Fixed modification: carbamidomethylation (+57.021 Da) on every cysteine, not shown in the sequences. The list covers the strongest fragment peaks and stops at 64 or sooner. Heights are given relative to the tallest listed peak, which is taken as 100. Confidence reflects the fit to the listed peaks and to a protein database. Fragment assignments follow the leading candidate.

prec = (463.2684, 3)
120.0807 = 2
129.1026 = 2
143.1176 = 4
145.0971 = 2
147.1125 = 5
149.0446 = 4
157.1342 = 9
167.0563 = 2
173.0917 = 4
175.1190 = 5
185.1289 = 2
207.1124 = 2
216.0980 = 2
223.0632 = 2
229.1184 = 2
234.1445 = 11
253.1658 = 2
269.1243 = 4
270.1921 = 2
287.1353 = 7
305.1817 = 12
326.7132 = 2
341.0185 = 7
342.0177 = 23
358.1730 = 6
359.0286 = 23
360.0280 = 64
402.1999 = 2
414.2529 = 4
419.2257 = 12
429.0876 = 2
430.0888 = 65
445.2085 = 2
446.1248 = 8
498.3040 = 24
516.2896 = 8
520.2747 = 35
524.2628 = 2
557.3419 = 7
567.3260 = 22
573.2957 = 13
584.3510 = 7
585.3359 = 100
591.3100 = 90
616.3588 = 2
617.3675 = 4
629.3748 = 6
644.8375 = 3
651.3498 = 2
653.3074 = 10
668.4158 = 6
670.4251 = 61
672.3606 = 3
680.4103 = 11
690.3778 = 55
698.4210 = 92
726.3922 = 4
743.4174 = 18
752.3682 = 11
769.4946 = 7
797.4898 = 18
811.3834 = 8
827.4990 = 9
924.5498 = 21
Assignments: {"y1-H2O": 129.10, "internal AT-CO": 145.10, "y1": 147.11, "internal AT": 173.09, "internal TN": 216.10, "internal ID": 229.12, "y2": 234.14, "b2-NH3": 253.17, "internal ATN-H2O": 269.12, "b2": 270.19, "internal ATN": 287.14, "y3": 305.18, "internal ATNA": 358.17, "y4-NH3": 402.20, "y4": 419.23, "b4": 498.30, "y5": 520.27, "a5": 557.34, "b5-H2O": 567.33, "y6-H2O": 573.30, "b5": 585.34, "y6": 591.31, "a6": 670.43, "b6-H2O": 680.41, "y7": 690.38, "b6": 698.42, "a7": 769.49, "b7": 797.49}
Possible peptides:
1. LRIDSIVATNASK 99%
Mods: none | Calculated monoisotopic mass: 1386.7831 Da | Precursor error: +0.2 ppm | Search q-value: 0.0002 | Measured neutral mass: 1386.783 Da

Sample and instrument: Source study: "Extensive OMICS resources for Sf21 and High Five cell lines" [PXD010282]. The study covers Spodoptera frugiperda and Trichoplusia ni. The sample: strain: High Five; material: cells; extract: tryptic peptides, high pH reversed-phase prefractionated; method: MaxQuant Andromeda peak list, HCD FTMS. Proteins were proteolysed with trypsin. The peak lists were processed by MaxQuant, which moves fragments of known charge to their 1+ m/z.